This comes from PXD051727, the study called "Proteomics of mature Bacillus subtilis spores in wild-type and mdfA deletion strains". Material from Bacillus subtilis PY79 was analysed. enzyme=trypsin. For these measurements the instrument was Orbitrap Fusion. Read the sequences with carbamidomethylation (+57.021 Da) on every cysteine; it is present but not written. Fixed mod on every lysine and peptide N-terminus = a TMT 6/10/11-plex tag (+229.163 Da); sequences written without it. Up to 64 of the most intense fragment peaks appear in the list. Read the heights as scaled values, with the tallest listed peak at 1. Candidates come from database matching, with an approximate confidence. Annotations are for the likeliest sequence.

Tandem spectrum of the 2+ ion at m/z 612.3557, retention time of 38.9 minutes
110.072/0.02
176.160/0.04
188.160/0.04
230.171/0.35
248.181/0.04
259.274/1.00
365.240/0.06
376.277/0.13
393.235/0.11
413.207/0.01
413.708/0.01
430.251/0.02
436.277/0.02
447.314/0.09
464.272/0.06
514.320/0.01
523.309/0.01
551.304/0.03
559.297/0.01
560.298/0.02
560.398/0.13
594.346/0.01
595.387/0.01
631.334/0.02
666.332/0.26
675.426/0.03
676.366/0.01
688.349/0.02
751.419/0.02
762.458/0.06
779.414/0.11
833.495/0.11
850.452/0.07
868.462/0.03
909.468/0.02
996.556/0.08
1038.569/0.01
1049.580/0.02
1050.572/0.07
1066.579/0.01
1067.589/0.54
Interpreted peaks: 376.277 = y1+; 447.314 = y2+; 430.251 = b2+; 559.297 = b3+; 230.171 = whole tag
Putative IDs:
* AEEAFAK	90%
Modified residues: only the fixed ones | Elemental formula: C50[13C]8H92N10[15N]2O16 | Mass error: +0.4 ppm | Backbone bonds with an ion: 4 of 6 | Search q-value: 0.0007 | Protein's organism: Bacillus subtilis | Neutral mass: 1222.697 Da